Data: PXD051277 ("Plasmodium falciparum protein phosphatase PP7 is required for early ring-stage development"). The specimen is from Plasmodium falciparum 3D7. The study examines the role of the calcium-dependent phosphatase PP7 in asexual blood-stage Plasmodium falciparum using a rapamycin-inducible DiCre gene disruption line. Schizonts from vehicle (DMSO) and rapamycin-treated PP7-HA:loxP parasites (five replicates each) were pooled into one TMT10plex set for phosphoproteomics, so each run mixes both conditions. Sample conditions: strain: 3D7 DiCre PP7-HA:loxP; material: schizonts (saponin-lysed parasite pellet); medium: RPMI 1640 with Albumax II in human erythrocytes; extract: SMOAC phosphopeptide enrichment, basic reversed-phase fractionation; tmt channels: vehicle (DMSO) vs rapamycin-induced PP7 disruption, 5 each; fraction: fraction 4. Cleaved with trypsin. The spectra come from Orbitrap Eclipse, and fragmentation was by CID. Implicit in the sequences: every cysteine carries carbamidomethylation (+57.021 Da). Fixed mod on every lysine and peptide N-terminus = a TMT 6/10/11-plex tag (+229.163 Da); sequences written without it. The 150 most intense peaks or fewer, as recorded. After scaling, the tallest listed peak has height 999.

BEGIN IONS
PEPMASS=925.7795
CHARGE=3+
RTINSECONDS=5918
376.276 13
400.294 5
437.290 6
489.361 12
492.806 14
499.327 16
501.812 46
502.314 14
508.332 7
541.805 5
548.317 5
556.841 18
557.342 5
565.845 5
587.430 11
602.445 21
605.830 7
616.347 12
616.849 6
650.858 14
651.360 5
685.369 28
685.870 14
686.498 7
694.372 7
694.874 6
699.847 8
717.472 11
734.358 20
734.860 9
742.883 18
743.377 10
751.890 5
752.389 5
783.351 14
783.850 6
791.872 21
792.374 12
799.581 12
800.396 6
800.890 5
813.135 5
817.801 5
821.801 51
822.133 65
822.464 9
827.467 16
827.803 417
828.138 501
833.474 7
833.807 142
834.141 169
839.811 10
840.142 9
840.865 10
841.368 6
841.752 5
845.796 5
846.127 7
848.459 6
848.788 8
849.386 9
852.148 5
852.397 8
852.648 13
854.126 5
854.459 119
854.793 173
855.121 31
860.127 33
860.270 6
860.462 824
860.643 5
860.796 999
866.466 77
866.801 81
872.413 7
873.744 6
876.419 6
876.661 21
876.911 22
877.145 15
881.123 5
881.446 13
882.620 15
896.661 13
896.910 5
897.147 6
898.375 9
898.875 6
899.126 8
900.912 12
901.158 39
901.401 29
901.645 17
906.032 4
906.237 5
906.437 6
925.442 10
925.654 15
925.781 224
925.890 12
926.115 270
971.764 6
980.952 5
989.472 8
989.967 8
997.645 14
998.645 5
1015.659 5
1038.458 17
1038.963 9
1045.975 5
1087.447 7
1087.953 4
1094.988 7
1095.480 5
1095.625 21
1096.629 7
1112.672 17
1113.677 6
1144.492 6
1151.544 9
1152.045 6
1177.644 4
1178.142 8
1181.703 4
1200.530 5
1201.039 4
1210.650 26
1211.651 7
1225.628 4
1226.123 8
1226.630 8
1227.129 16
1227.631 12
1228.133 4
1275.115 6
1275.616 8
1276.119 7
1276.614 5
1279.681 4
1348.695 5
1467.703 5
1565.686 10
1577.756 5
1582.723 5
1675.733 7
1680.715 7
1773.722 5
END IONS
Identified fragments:
* 376.276 = y1
* 400.294 = b3²⁺
* 437.290 = y5²⁺
* 489.361 = y2
* 492.806 = y6-H2O²⁺
* 499.327 = b5-H3PO4²⁺
* 501.812 = y6²⁺
* 502.314 = y6²⁺ isotope
* 548.317 = b5²⁺
* 556.841 = b6-H3PO4²⁺
* 557.342 = b6-H3PO4²⁺ isotope
* 587.430 = b1
* 602.445 = y3
* 605.830 = b6²⁺
* 616.347 = y8²⁺
* 616.849 = y8²⁺ isotope
* 650.858 = y9-H3PO4²⁺
* 651.360 = y9-H3PO4²⁺ isotope
* 686.498 = b2
* 699.847 = y9²⁺
* 717.472 = y4
* 734.358 = y10-H3PO4²⁺
* 734.860 = y10-H3PO4²⁺ isotope
* 783.351 = y10²⁺
* 783.850 = y10²⁺ isotope
* 791.872 = y11-H3PO4²⁺
* 792.374 = y11-H3PO4²⁺ isotope
* 799.581 = b3
* 840.865 = y11²⁺
* 841.368 = y11²⁺ isotope
* 849.386 = y12-H3PO4²⁺
* 882.620 = b4-H3PO4
* 898.375 = y12²⁺
* 898.875 = y12²⁺ isotope
* 925.781 = parent³⁺
* 926.115 = parent³⁺ isotope
* 980.952 = b12-H3PO4²⁺
* 997.645 = b5-H3PO4
* 998.645 = b5-H3PO4 isotope
* 1038.458 = b13-H3PO4²⁺
* 1038.963 = b13-H3PO4²⁺ isotope
* 1045.975 = y15-H3PO4²⁺
* 1087.447 = b13²⁺
* 1087.953 = b13²⁺ isotope
* 1095.625 = b5
* 1096.629 = b5 isotope
* 1112.672 = b6-H3PO4
* 1113.677 = b6-H3PO4 isotope
* 1151.544 = b15-H3PO4²⁺
* 1152.045 = b15-H3PO4²⁺ isotope
* 1200.530 = b15²⁺
* 1201.039 = b15²⁺ isotope
* 1210.650 = b6
* 1211.651 = b6 isotope
* 1279.681 = b7-H3PO4
* 1467.703 = y10-H3PO4
* 1565.686 = y10
* 1582.723 = y11-H3PO4
* 1675.733 = b10-H3PO4
* 1680.715 = y11
* 1773.722 = b10
Candidate peptides:
* KVIT[Phospho]DDS[Phospho]S[Phospho]NDERDILK 99%
Modifications: phosphorylation on T4, phosphorylation on S7 and phosphorylation on S8 | Calculated monoisotopic mass: 2774.3150 Da | Mass error: +0.6 ppm | Matched intensity: 20% | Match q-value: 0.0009 | Precursor neutral mass: 2774.317 Da | Residues the ladder does not order: N9-D10